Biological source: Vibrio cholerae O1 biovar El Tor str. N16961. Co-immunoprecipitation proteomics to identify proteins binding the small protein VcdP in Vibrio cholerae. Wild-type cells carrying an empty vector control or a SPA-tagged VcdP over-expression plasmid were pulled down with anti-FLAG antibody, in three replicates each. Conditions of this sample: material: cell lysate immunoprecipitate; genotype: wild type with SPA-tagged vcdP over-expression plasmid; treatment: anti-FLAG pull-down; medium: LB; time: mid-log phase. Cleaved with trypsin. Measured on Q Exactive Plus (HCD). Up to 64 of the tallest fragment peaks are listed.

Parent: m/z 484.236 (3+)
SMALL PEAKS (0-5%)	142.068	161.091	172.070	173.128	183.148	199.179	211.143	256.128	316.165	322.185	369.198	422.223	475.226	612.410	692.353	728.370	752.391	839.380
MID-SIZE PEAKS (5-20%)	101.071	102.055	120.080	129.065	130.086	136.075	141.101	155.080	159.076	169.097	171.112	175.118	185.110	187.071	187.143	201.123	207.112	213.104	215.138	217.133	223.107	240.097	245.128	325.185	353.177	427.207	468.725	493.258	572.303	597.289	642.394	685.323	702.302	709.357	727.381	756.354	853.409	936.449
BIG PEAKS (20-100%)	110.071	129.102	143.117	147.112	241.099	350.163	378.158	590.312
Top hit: AGAPFAPGANPMHGR, 0.90
Modifications: none; Intensity explained: 13%; Cleavages seen: 5 of 14; Protein: Formate acetyltransferase (VC_1866, Q9KQY1); Residues whose order the peaks leave open: A1-G2, A3-A6, P7-N10, P11-M12, H13-G14
Assignments:
- 101.071: a2
- 110.071: imm H
- 120.080: imm F
- 129.065: b2
- 175.118: y1
- 369.198: y3
- 468.725: y9²⁺
- 597.289: y5
- 936.449: y9